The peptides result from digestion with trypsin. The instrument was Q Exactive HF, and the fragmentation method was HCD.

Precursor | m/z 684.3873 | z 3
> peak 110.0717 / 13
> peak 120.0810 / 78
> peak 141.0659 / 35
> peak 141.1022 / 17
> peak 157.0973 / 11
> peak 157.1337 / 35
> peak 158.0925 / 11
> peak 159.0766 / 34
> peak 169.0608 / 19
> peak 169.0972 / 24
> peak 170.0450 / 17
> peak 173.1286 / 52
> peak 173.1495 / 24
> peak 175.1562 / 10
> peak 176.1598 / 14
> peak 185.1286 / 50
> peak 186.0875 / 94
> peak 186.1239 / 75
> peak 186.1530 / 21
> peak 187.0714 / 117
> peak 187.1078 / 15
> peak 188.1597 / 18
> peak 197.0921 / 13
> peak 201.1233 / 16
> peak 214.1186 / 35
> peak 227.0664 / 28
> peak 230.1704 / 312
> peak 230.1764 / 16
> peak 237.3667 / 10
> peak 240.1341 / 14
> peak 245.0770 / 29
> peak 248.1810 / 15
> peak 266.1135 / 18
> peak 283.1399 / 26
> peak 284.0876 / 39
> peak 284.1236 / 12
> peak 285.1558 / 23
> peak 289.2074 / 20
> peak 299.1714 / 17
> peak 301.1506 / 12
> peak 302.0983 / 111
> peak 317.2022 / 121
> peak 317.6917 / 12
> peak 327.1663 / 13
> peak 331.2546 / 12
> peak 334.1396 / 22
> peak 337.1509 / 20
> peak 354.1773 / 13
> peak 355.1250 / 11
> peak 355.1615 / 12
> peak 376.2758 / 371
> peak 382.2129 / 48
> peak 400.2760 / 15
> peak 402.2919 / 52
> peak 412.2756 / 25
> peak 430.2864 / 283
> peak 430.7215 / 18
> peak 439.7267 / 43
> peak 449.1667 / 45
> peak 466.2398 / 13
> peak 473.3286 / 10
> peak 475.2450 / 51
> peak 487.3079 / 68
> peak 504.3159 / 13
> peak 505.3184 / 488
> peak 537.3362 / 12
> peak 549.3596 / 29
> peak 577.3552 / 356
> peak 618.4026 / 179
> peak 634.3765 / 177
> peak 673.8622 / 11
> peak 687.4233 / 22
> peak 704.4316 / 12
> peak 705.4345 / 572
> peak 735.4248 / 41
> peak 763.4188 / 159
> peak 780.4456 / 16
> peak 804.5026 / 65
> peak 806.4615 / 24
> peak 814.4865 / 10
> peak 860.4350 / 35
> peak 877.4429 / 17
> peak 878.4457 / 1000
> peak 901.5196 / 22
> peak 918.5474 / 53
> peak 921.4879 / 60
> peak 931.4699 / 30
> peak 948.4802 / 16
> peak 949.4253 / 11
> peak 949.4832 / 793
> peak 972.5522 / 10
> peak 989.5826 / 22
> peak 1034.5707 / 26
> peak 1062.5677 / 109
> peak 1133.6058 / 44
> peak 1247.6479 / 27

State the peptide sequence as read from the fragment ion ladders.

The uncharged mass of the precursor at m/z 684.3873 (3+) is 2050.140 Da.

Series: y; read from: C-terminus; start: water plus a proton (19.018):
y1 376.2758: +357.2580 = K(+229.16)
y2 505.3184: +129.0426 = E
y3 618.4026: +113.0842 = L/I
y4 705.4345: +87.0319 = S
y5 804.5026: +99.0681 = V
y6 918.5474: +114.0448 = N
y7 989.5826: +71.0352 = A
MH+ - last y ion: 1061.56 = a gap that this step does not resolve

Beginning at a proton (1.007), read the b ions from the N-terminus:
b1 317.2022: +316.1949 = S with the terminal +229.16
b2 430.2864: +113.0842 = L/I
b3 577.3552: +147.0688 = F
b4 634.3765: +57.0213 = G
b5 763.4188: +129.0423 = E
b6 878.4457: +115.0269 = D
b7 949.4832: +71.0375 = A
b8 1062.5677: +113.0845 = L/I
b9 1133.6058: +71.0381 = A
b10 1247.6479: +114.0421 = N

It matches [TMT6plex]-SIFGEDALANVSIEK[TMT6plex], which is 2050.135 Da by calculation. The ladders do not distinguish L from I.

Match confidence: firm, 99%
Identified fragments: 376.2758 -> y1 | 505.3184 -> y2 | 618.4026 -> y3 | 705.4345 -> y4 | 804.5026 -> y5 | 918.5474 -> y6 | 989.5826 -> y7 | 317.2022 -> b1 | 430.2864 -> b2 | 577.3552 -> b3 | 634.3765 -> b4 | 763.4188 -> b5 | 878.4457 -> b6 | 949.4832 -> b7 | 1062.5677 -> b8 | 1133.6058 -> b9 | 1247.6479 -> b10 | 487.3079 -> y2-H2O | 687.4233 -> y4-H2O | 901.5196 -> y6-NH3 | 972.5522 -> y7-NH3 | 412.2756 -> b2-H2O | 860.4350 -> b6-H2O | 931.4699 -> b7-H2O | 289.2074 -> a1 | 402.2919 -> a2 | 549.3596 -> a3 | 735.4248 -> a5 | 921.4879 -> a7 | 1034.5707 -> a8 | 157.1337 -> AL-CO internal | 158.0925 -> AN-CO internal | 159.0766 -> GE-CO internal | 169.0608 -> GE-H2O internal | 169.0972 -> VS-H2O internal | 173.1286 -> SI-CO internal | 185.1286 -> AL internal | 186.0875 -> AN internal | 186.1239 -> NV-CO internal | 187.0714 -> GE internal | 187.1078 -> VS internal | 201.1233 -> SI internal | 214.1186 -> NV internal | 227.0664 -> ED-H2O internal | 245.0770 -> ED internal | 283.1399 -> NVS-H2O internal | 284.0876 -> GED-H2O internal | 285.1558 -> ANV internal | 299.1714 -> LAN internal | 301.1506 -> NVS internal | 302.0983 -> GED internal | 334.1396 -> FGE internal | 449.1667 -> FGED internal | 120.0810 -> immonium F | 230.1704 -> whole tag